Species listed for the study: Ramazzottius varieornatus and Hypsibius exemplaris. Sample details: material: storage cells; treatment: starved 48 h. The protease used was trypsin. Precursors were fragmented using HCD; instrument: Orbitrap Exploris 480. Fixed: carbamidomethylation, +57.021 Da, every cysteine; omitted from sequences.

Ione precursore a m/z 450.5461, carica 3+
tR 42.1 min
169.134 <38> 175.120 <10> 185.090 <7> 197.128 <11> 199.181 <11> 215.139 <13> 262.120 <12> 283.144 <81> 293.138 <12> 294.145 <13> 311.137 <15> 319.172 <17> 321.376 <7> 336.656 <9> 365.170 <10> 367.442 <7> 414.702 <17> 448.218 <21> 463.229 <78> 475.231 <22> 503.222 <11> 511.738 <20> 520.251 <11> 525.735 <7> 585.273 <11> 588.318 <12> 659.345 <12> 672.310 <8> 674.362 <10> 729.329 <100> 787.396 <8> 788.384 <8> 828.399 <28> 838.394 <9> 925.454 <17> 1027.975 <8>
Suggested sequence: YFNPVGSHESGR
Confidence: 99%
Not ruled out: -
Precursor mass error: +0.3 ppm
Cleavages seen: 9 of 11
From protein: UDP-glucose 4-epimerase (BV898_11189, A0A1W0WHS7)
Protein's organism: Hypsibius exemplaris
Residues whose order the peaks leave open: Y1-F2, S10-G11
Fragment matches: 169.13 -> internal-PV-CO; 175.12 -> y(1); 197.13 -> internal-PV; 262.12 -> internal-FN; 283.14 -> a(2); 293.14 -> y(5) 2+; 311.14 -> b(2); 319.17 -> y(3); 336.66 -> y(6) 2+; 365.17 -> y(7) 2+; 414.70 -> y(8) 2+; 448.22 -> y(4); 463.23 -> y(9) 2+; 511.74 -> y(10)-NH3 2+; 520.25 -> y(10) 2+; 585.27 -> y(5); 672.31 -> y(6); 729.33 -> y(7); 828.40 -> y(8); 925.45 -> y(9)